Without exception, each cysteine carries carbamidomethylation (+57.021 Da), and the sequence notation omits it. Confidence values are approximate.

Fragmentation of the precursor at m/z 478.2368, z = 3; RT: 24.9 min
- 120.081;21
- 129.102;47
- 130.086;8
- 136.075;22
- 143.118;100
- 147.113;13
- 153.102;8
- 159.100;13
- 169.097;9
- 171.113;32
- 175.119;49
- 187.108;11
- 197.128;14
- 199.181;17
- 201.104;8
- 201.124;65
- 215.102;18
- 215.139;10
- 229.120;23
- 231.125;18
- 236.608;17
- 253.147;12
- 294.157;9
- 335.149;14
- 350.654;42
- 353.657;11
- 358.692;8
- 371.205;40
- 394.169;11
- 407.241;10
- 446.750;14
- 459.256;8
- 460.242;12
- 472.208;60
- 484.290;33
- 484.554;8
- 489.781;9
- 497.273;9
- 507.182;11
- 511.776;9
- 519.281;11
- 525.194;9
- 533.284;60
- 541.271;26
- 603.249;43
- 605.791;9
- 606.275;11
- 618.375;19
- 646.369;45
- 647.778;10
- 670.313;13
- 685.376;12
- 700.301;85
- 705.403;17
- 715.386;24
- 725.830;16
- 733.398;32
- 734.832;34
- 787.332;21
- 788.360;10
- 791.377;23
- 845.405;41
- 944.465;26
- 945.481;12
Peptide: QRTFLSPMHCR, near certain, 99%
Elemental formula: C60H97N21O16S2; Monoisotopic mass: 1431.6864 Da; Precursor error: +1.5 ppm; Explained intensity: 42%; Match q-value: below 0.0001; Observed mass: 1431.689 Da
Interpreted peaks: {"y5": 700.30, "y3": 472.21, "b4": 533.28, "y1": 175.12, "b5": 646.37, "y4": 603.25, "y5^2": 350.65, "b6": 733.40, "b8-NH3": 944.47, "b9-NH3^2": 541.27, "b6-H2O": 715.39, "y6": 787.33, "F immonium": 120.08, "a5": 618.38, "y3^2": 236.61, "a6": 705.40, "y2": 335.15, "y6^2": 394.17, "b6-NH3^2": 358.69}

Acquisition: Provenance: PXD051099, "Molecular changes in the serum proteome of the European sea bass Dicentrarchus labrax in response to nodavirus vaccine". organism=Dicentrarchus labrax. The proteins had been digested by trypsin. Mass spectrometer used: Orbitrap Exploris 480.